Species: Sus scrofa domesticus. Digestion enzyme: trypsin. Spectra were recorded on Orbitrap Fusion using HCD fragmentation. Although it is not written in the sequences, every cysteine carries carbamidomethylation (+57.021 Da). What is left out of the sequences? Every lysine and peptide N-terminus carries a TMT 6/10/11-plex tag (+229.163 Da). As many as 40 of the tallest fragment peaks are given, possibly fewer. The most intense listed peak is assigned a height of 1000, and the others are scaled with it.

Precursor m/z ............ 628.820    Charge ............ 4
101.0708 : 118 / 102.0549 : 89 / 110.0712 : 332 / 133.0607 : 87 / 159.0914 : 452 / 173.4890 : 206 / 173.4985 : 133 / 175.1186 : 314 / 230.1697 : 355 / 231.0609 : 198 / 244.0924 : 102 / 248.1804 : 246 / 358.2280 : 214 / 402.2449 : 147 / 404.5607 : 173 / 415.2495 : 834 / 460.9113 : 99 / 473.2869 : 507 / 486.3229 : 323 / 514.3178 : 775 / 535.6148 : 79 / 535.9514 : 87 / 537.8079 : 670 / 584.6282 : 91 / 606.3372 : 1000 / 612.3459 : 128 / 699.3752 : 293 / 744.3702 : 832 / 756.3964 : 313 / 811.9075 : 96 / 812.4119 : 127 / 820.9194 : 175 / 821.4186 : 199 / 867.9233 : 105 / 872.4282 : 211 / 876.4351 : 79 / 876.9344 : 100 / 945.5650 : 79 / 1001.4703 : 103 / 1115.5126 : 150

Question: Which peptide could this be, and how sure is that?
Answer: GAGVDDQENWHEGKENIR - 99%

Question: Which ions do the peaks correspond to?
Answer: {"y1": 175.1186, "y3": 402.2449, "y6": 945.5650, "y6 2+": 473.2869, "y7 2+": 537.8079, "y8 2+": 606.3372, "y8 3+": 404.5607, "y9 2+": 699.3752, "y10 2+": 756.3964, "y11 2+": 820.9194, "b2": 358.2280, "b3": 415.2495, "b4": 514.3178, "b6": 744.3702, "b7": 872.4282, "b8": 1001.4703, "b9": 1115.5126, "y11-H2O 2+": 811.9075, "y11-NH3 2+": 812.4119, "y12-NH3 2+": 876.4351, "a4": 486.3229, "internal DD": 231.0609, "internal DQ": 244.0924, "Q immonium": 101.0708, "E immonium": 102.0549, "H immonium": 110.0712, "W immonium": 159.0914, "intact tag": 230.1697, "y11 2+ iso1": 821.4186, "y12-NH3 2+ iso1": 876.9344}

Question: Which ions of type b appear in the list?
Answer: b2, b3, b4, b6, b7, b8 and b9.

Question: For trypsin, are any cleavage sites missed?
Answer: Total missed: 1 (after K14).

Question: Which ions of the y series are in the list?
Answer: y1, y3, y6, y7, y8, y9, y10 and y11.

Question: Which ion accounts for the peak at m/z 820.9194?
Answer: The signal at m/z 820.9194 corresponds to y11 2+, namely the last 11 residues (ENWHEGKENIR), charge 2+.